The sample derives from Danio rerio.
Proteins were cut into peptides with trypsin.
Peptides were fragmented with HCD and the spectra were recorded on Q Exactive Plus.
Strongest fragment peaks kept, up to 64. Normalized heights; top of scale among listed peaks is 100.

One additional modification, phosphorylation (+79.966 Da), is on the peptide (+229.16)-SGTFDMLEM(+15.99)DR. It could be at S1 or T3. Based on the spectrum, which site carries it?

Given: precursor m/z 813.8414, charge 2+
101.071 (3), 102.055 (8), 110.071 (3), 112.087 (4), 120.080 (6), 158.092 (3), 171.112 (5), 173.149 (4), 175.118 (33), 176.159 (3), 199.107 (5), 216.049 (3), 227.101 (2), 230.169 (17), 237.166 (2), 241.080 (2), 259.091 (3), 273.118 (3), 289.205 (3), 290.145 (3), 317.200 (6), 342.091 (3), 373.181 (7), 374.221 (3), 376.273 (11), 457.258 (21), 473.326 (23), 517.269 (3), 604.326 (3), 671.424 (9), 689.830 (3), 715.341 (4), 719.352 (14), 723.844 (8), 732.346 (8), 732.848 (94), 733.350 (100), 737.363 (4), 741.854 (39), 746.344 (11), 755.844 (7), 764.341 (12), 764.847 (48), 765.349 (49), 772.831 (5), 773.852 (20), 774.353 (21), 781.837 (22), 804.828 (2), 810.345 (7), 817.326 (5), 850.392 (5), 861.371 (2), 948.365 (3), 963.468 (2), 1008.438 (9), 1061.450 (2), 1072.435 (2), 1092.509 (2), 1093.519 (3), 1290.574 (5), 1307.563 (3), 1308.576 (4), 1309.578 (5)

The observation of b1 at 317.200 and b2 at 374.221 is consistent with T3 and inconsistent with S1. Position of the modification: T3. Written out: (+229.16)-SGT(+79.97)FDMLEM(+15.99)DR.

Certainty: 0.99
Peak annotations: Imm-E 102.055 | Imm-R-NH3 112.087 | Imm-F 120.080 | y1-NH3 158.092 | y1 175.118 | whole tag 230.169 | y2-NH3 273.118 | a1 289.205 | y2 290.145 | b1 317.200 | y3-CH4SO 373.181 | b2 374.221 | b3-H3PO4 457.258 | b4-H3PO4 604.326 | b5-H3PO4 719.352 | y6-CH4SO 746.344 | precursor-H3PO4++ 764.847 | precursor-H3PO4++ iso1 765.349 | precursor-CH4SO++ 781.837 | precursor-H2O++ 804.828 | y6 810.345 | b5 817.326 | b6-H3PO4 850.392 | y7-CH4SO 861.371 | b6 948.365 | b7-H3PO4 963.468 | y8-CH4SO 1008.438 | b7 1061.450 | y8 1072.435 | b8-H3PO4 1092.509